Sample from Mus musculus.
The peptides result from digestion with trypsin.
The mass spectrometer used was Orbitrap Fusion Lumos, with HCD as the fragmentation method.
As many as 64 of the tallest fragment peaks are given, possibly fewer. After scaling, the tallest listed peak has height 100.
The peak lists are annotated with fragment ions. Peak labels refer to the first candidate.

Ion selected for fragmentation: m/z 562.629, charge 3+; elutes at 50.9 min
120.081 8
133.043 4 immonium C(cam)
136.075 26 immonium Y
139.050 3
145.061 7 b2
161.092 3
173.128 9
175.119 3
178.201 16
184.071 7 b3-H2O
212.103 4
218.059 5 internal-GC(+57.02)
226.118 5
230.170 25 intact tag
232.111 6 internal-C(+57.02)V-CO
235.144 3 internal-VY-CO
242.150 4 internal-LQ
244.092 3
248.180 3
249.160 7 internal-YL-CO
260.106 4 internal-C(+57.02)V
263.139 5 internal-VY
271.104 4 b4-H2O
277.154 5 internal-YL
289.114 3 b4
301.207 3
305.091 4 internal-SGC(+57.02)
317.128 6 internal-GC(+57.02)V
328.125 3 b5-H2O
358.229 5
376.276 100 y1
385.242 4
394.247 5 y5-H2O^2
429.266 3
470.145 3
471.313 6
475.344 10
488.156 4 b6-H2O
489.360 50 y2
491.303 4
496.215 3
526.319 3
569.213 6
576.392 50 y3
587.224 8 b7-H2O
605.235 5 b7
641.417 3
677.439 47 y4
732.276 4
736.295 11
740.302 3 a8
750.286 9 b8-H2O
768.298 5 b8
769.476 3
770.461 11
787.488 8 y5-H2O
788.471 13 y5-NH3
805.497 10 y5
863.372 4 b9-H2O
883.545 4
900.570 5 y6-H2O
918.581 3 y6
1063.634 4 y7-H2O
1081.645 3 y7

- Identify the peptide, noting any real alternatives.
  GSGSGC(+57.02)VYLQTSLK(+229.16), 99%

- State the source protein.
  Pregnancy zone protein (Pzp, Q61838), residues 1334 to 1347.

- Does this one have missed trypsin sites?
  No, none.

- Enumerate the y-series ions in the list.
  y1, y2, y3, y4, y5, y6 and y7.

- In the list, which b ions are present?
  b2, b4, b7 and b8.